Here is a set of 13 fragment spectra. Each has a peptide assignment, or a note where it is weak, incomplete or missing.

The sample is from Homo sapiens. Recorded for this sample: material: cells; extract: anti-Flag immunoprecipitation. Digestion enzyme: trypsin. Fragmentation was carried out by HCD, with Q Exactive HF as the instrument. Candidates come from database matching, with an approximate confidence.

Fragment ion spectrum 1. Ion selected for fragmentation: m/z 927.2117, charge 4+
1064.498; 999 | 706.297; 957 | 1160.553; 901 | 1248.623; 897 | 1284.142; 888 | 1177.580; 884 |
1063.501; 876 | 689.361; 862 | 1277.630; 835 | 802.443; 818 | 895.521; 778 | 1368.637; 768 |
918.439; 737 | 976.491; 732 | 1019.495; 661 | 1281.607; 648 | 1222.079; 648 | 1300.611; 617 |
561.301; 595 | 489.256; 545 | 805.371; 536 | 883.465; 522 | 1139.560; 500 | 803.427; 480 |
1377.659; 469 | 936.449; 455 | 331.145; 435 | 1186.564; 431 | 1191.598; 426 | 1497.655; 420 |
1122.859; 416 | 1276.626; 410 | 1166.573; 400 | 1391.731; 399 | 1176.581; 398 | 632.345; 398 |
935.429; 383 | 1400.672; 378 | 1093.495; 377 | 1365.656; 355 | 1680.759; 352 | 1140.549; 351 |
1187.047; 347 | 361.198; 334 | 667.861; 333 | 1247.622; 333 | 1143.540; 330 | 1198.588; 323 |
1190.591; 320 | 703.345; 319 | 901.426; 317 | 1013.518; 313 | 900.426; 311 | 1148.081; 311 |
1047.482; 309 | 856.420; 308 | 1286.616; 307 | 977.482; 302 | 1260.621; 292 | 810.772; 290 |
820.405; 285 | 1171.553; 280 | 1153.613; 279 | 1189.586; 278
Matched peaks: 561.30 = y5+; 689.36 = y6+; 802.44 = y7+; 976.49 = y8+; 1139.56 = y9+; 1680.76 = y14+; 1093.50 = y18++; 1186.56 = y20++; 1222.08 = y21++; 1122.86 = y29+++; 1160.55 = y30+++; 895.52 = b7+; 632.35 = b11++; 667.86 = b12++; 1013.52 = b18++; 1284.14 = b23++; 856.42 = b23+++; 1365.66 = b24++
Candidates:
- LLLFDRHPDGVASVSFRDPEEADYC[+71.0371]IQTLDGR - tentative

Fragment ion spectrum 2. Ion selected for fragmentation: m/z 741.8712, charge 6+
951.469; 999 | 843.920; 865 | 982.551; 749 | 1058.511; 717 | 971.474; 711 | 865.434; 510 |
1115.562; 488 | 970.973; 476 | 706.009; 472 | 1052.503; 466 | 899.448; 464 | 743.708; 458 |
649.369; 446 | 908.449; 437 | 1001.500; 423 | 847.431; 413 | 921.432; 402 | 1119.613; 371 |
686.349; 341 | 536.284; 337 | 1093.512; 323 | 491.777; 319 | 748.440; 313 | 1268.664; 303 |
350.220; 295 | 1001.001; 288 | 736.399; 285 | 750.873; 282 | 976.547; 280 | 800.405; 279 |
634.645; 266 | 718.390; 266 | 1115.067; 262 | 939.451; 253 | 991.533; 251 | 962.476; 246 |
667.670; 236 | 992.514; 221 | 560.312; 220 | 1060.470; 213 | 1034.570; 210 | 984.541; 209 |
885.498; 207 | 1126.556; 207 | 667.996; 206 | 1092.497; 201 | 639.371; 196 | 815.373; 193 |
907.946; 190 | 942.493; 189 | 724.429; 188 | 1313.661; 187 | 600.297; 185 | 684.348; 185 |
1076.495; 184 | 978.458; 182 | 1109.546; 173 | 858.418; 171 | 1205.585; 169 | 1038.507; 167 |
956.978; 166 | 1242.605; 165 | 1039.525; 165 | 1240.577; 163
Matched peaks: 748.44 = y6+; 885.50 = y7+; 982.55 = y8+; 491.78 = y8++; 1119.61 = y9+; 560.31 = y9++; 686.35 = y11++; 750.87 = y12++; 800.41 = y13++; 843.92 = y14++; 907.95 = y15++; 951.47 = y16++; 634.65 = y16+++; 1001.00 = y17++; 667.67 = y17+++; 1058.51 = y18++; 706.01 = y18+++; 1115.07 = y19++; 743.71 = y19+++; 971.47 = y26+++; 350.22 = b3+; 536.28 = b5+; 649.37 = b6+; 736.40 = b7+; 865.43 = b8+; 1126.56 = b10+; 921.43 = b17++; 970.97 = b18++; 1052.50 = b19++; 1109.55 = b30+++; 899.45 = y15-NH3++; 718.39 = b7-H2O+; 847.43 = b8-H2O+; 1240.58 = b11-NH3+; 908.45 = y15++ isotope; 1001.50 = y17++ isotope; 1115.56 = y19++ isotope
Candidates:
- LVHADLSEFNMLYHGGGVYIIDVSQSVEHDHPHALEFLR selected as M+1 - fairly confident
PTMs: none; Share of listed intensity explained: 73%

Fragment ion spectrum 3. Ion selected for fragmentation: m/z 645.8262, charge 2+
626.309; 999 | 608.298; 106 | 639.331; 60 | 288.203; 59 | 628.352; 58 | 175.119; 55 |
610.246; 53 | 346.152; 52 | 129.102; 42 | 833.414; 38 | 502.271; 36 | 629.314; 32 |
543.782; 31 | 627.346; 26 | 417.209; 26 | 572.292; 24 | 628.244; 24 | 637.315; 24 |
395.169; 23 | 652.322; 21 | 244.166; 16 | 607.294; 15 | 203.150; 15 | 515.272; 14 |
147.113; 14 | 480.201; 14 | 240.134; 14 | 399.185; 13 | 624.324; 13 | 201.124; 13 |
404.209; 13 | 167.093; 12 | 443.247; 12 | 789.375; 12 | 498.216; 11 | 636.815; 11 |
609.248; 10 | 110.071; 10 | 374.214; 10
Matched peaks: 175.12 = y1+; 374.21 = y3+; 502.27 = y4+; 639.33 = y5+; 833.41 = y6+; 417.21 = y6++; 515.27 = y8++; 543.78 = y9++; 572.29 = y10++; 652.32 = b6+; 789.38 = b7+; 624.32 = a6+; 636.82 = prec-H2O++; 637.32 = prec-NH3++; 110.07 = imm. H
Candidates:
- FGGPVH[+57.0215]HQAQR - leaning

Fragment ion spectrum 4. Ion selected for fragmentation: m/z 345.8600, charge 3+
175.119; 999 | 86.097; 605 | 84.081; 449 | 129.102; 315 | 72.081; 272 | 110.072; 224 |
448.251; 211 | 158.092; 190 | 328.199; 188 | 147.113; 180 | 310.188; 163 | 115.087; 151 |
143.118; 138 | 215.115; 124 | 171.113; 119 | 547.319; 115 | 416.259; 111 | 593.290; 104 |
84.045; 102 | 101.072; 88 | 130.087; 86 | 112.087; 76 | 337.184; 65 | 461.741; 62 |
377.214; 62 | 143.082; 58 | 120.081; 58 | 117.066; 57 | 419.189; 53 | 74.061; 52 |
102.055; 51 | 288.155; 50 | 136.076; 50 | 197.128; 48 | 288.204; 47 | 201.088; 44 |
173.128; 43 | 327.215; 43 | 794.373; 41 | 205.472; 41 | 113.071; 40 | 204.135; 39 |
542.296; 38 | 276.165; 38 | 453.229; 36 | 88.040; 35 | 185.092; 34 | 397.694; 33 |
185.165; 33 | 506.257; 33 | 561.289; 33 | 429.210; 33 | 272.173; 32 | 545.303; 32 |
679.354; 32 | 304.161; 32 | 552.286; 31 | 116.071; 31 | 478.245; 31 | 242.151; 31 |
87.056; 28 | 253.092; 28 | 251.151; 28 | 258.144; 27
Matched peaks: 147.11 = y1+; 74.06 = y1++; 204.14 = y2+; 429.21 = y4+; 542.30 = y5+; 679.35 = y6+; 794.37 = y7+; 397.69 = y7++; 461.74 = y8++; 129.10 = y1-H2O+; 130.09 = y1-NH3+; 453.23 = y8-NH3++; 84.05 = imm. Q-NH3; 84.08 = imm. K-NH3; 86.10 = imm. L/I; 88.04 = imm. D; 101.07 = imm. Q; 110.07 = imm. H
Candidates:
- IKDHIQN[-17.0265]GK - tentative
- IKDHIQ[-17.0265]NGK - doubtful
Localization is not certain.

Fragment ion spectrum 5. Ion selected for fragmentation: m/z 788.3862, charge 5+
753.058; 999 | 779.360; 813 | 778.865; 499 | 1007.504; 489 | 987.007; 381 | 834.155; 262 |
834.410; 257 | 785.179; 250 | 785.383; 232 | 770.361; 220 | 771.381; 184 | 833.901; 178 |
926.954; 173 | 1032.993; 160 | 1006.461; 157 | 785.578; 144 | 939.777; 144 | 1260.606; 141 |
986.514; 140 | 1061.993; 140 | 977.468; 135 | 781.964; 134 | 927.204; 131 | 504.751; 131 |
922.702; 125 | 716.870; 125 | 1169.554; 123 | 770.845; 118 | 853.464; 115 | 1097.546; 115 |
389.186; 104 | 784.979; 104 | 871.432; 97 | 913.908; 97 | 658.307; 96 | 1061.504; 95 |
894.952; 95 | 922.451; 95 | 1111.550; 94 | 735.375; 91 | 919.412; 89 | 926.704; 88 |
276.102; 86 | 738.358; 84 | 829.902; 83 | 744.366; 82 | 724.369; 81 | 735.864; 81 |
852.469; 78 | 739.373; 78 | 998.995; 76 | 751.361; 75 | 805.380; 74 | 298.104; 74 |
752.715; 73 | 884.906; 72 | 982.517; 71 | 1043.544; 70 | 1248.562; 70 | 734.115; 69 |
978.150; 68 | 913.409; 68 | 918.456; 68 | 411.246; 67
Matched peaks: 658.31 = y6+; 805.38 = y7+; 919.41 = y8+; 1006.46 = y9+; 1248.56 = y11+; 913.41 = y16++; 977.47 = y17++; 1061.50 = y19++; 1169.55 = y21++; 939.78 = y26+++; 1111.55 = y31+++; 871.43 = b8+; 504.75 = b9++; 744.37 = b14++; 978.15 = b27+++; 735.38 = b14-H2O++; 735.86 = b14-NH3++; 784.98 = prec-NH3^5; 785.18 = prec-NH3^5 isotope; 785.38 = prec-NH3^5 2nd isotope; 785.58 = prec-NH3^5 3rd isotope; 913.91 = y16++ isotope
Candidates:
- SFENKPPAHIAASHLSEPAKPAH[+57.0215]SQNQSNFSSYSSK - doubtful
- SFENKPPAHIAASHLSE[+57.0215]PAKPAHSQNQSNFSSYSSK - doubtful
Localization is not certain.

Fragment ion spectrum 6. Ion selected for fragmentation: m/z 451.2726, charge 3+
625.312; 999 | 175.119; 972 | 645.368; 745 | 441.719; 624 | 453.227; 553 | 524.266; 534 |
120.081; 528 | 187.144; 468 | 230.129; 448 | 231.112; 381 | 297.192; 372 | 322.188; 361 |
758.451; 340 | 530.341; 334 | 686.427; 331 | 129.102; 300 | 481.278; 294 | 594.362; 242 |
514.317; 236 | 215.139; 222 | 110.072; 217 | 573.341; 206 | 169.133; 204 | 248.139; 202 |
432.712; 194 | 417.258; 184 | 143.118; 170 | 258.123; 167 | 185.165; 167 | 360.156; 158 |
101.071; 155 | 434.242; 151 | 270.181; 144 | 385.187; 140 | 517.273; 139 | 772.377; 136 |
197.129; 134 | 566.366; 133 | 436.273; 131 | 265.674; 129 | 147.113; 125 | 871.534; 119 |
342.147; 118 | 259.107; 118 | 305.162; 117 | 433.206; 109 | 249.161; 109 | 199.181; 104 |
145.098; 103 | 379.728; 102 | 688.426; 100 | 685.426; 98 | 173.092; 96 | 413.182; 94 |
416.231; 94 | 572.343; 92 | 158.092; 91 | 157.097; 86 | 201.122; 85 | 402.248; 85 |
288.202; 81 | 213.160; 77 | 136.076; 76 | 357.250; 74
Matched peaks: 147.11 = y1+; 417.26 = y3+; 530.34 = y4+; 265.67 = y4++; 645.37 = y5+; 758.45 = y6+; 379.73 = y6++; 871.53 = y7+; 436.27 = y7++; 514.32 = y9++; 481.28 = b6+; 594.36 = b7+; 129.10 = y1-H2O+; 101.07 = a2+; 566.37 = a7+; 270.18 = int. IGV
Candidates:
- GAT[-18.0106]IGVLLDLNRK - fairly confident
PTMs: dehydration on T3; Share of listed intensity explained: 25%

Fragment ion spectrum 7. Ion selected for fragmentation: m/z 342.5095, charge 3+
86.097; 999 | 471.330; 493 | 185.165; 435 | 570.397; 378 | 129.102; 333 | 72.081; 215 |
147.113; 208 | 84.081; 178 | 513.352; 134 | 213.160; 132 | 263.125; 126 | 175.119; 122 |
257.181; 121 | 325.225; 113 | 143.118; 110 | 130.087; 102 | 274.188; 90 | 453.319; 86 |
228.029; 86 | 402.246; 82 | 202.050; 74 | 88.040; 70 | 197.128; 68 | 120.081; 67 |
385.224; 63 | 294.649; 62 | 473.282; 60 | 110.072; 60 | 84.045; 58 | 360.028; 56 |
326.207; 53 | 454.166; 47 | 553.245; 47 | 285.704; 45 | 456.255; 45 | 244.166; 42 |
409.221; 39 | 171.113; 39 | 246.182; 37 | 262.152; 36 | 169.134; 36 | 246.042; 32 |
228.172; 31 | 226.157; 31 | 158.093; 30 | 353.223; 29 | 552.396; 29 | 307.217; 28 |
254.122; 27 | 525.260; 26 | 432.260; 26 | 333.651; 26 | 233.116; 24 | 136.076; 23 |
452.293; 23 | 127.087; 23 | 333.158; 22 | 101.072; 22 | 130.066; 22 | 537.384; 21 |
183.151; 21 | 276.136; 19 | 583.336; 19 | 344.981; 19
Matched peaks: 175.12 = y1+; 274.19 = y2+; 402.25 = y3+; 473.28 = y4+; 454.17 = b4+; 553.25 = b5+; 158.09 = y1-NH3+; 385.22 = y3-NH3+; 456.26 = y4-NH3+; 88.04 = a1+; 72.08 = imm. V; 84.05 = imm. Q-NH3; 101.07 = imm. Q; 110.07 = imm. H
Candidates:
- DSH[+57.0215]GVAQVR - doubtful

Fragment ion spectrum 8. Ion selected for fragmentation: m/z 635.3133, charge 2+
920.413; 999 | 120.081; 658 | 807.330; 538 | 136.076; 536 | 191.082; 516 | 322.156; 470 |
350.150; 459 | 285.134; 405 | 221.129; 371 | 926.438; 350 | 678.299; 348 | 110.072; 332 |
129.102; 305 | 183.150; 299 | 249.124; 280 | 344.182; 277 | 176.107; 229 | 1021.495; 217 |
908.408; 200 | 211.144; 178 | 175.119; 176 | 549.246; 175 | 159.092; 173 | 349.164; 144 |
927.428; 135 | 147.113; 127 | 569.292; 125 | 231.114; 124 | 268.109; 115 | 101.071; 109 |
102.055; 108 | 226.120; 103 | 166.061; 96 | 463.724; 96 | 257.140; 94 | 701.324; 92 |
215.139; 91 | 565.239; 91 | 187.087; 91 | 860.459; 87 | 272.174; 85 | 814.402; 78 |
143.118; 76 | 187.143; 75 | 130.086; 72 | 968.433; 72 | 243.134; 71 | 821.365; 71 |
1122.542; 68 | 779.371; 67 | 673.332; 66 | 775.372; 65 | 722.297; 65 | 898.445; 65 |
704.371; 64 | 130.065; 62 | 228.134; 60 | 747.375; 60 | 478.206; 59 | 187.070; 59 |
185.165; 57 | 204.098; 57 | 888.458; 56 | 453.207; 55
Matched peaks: 344.18 = y3+; 569.29 = y5+; 908.41 = y8+; 1021.50 = y9+; 1122.54 = y10+; 249.12 = b2+; 701.32 = b6+; 926.44 = b8+; 463.72 = b8++; 231.11 = b2-H2O+; 221.13 = a2+; 673.33 = a6+; 898.45 = a8+; 453.21 = int. ISDH; 478.21 = int. DHPQ; 101.07 = imm. Q; 110.07 = imm. H; 120.08 = imm. F
Candidates:
- FTISDHPQPID - confident
PTMs: none; Share of listed intensity explained: 30%

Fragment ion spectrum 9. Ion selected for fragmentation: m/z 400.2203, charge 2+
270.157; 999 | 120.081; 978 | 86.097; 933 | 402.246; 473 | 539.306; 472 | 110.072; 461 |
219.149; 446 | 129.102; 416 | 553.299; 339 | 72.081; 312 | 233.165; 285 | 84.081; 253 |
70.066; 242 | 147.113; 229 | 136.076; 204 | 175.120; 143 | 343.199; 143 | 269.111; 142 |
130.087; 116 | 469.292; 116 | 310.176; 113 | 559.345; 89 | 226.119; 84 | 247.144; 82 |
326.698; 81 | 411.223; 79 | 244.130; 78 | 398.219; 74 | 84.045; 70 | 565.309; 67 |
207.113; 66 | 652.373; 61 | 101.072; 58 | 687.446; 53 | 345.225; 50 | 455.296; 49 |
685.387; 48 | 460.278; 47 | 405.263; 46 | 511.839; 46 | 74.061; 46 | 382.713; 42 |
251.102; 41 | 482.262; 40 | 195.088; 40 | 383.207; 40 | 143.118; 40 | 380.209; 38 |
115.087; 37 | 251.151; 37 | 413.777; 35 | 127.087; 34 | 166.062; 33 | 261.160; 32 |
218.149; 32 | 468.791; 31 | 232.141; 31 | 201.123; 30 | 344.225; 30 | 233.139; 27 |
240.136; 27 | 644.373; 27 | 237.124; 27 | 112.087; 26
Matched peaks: 147.11 = y1+; 310.18 = y2+; 411.22 = y3+; 482.26 = y4+; 553.30 = y5+; 652.37 = y6+; 247.14 = b2+; 129.10 = y1-H2O+; 130.09 = y1-NH3+; 219.15 = a2+; 226.12 = int. AAT-H2O; 244.13 = int. AAT; 343.20 = int. VAAT; 72.08 = imm. V; 74.06 = imm. T; 84.08 = imm. K-NH3; 120.08 = imm. F; 136.08 = imm. Y
Candidates:
- FVAATYK - fairly confident
PTMs: none; Share of listed intensity explained: 41%

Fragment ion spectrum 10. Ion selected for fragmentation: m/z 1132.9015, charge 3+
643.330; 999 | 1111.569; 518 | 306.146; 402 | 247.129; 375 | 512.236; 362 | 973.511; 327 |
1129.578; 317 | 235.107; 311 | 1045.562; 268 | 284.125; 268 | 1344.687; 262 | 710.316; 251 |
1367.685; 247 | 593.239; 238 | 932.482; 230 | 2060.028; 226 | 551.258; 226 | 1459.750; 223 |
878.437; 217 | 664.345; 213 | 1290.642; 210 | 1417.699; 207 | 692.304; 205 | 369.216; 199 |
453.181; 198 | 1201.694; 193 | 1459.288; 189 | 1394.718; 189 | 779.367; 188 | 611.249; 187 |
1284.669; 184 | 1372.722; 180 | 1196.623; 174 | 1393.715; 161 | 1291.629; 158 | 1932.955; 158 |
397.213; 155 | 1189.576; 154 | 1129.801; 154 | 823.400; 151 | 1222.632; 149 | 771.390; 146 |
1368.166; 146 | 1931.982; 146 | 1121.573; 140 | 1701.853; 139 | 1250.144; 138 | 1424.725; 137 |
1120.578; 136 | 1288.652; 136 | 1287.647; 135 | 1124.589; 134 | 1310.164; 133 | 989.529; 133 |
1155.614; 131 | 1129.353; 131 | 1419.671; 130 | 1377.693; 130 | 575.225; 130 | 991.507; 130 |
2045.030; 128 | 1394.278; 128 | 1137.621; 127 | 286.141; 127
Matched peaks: 247.13 = y2+; 643.33 = y6+; 771.39 = y7+; 1290.64 = y11+; 1419.67 = y12+; 2060.03 = y18+; 1287.65 = y23++; 1393.72 = y25++; 235.11 = b2+; 306.15 = b3+; 453.18 = b4+; 611.25 = b6+; 710.32 = b7+; 823.40 = b8+; 989.53 = b19++; 1377.69 = b25++; 593.24 = b6-H2O+; 692.30 = b7-H2O+; 1417.70 = b14-NH3+; 1111.57 = prec-CH4SO+++; 284.13 = int. PEG; 286.14 = int. EGV; 512.24 = int. PEGID
Candidates:
- SFAM[+15.9949]SAVITEGVKPTLSELEKFEDQPEGIDL - fairly confident
PTMs: oxidation on M4; Share of listed intensity explained: 46%

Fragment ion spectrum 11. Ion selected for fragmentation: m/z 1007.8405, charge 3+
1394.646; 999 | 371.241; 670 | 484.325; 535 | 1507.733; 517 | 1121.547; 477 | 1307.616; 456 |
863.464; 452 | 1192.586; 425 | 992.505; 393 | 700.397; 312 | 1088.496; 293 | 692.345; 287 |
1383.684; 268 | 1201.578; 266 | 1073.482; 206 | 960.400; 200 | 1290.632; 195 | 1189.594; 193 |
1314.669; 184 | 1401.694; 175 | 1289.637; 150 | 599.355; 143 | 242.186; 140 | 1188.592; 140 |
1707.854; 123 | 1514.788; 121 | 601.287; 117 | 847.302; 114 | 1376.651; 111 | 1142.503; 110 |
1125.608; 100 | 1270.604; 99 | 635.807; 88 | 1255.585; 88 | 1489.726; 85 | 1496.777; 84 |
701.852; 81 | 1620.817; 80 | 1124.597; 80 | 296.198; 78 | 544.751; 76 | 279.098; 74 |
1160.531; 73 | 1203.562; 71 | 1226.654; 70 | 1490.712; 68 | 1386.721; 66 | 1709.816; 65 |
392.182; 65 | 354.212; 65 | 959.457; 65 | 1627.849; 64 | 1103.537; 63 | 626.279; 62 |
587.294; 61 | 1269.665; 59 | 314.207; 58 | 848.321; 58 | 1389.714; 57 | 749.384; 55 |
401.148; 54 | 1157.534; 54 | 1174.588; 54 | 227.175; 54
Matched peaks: 371.24 = y3+; 484.33 = y4+; 599.36 = y5+; 700.40 = y6+; 863.46 = y7+; 992.51 = y8+; 1121.55 = y9+; 1192.59 = y10+; 1307.62 = y11+; 1394.65 = y12+; 1507.73 = y13+; 1620.82 = y14+; 1707.85 = y15+; 1270.60 = y22++; 242.19 = b2+; 959.46 = b8+; 1088.50 = b9+; 544.75 = b9++; 1201.58 = b10+; 601.29 = b10++; 1314.67 = b11+; 1401.69 = b12+; 1514.79 = b13+; 1627.85 = b14+; 354.21 = y3-NH3+; 1103.54 = y9-H2O+; 1174.59 = y10-H2O+; 1376.65 = y12-H2O+; 1489.73 = y13-H2O+; 1490.71 = y13-NH3+; 1383.68 = b12-H2O+; 692.35 = b12-H2O++; 1496.78 = b13-H2O+; 749.38 = b13-NH3++; 1203.56 = b21-NH3++; 227.18 = int. LL; 296.20 = int. LLS-H2O; 314.21 = int. LLS; 401.15 = int. PE[+14.0157]C[+57.0215]
Candidates:
- LKPE[+14.0157]C[+57.0215]STEELLSILSDAEEYTDLPVR - tentative
- LKPEC[+57.0215]STE[+14.0157]ELLSILSDAEEYTDLPVR - doubtful
Localization is not certain.

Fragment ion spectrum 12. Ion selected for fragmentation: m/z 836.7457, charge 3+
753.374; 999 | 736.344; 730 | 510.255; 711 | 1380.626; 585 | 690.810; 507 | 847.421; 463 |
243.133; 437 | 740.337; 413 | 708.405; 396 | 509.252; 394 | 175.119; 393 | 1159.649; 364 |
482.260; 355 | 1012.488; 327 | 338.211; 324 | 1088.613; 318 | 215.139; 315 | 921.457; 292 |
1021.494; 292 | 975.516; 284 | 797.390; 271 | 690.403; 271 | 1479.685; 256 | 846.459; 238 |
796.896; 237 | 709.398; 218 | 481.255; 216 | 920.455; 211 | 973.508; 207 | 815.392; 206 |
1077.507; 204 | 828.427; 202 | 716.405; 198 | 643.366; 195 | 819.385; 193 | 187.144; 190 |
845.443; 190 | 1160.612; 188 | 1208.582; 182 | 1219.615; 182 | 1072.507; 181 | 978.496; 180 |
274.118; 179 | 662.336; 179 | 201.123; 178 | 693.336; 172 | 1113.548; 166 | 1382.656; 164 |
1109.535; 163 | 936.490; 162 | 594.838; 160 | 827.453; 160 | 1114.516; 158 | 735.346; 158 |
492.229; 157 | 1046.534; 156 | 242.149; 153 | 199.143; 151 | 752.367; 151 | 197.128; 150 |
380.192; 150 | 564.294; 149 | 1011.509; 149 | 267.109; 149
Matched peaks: none
Candidates: no reliable match

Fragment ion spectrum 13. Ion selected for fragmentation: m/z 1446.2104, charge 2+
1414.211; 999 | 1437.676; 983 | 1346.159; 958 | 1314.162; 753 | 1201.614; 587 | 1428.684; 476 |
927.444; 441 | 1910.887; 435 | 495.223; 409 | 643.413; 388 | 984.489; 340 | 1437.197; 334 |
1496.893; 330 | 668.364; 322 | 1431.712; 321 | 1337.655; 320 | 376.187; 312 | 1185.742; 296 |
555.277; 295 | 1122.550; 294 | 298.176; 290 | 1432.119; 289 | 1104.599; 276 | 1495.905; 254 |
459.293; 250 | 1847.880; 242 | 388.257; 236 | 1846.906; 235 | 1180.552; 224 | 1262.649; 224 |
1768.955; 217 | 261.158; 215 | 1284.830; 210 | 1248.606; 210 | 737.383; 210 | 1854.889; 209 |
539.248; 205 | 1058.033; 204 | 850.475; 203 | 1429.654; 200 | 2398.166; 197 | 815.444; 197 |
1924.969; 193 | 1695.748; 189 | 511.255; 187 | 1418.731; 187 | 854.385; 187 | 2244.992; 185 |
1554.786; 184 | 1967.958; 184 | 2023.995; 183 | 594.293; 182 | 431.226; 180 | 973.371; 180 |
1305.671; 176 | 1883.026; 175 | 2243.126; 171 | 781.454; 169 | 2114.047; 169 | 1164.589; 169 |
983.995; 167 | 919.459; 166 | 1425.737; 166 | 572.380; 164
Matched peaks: none
Candidates: unknown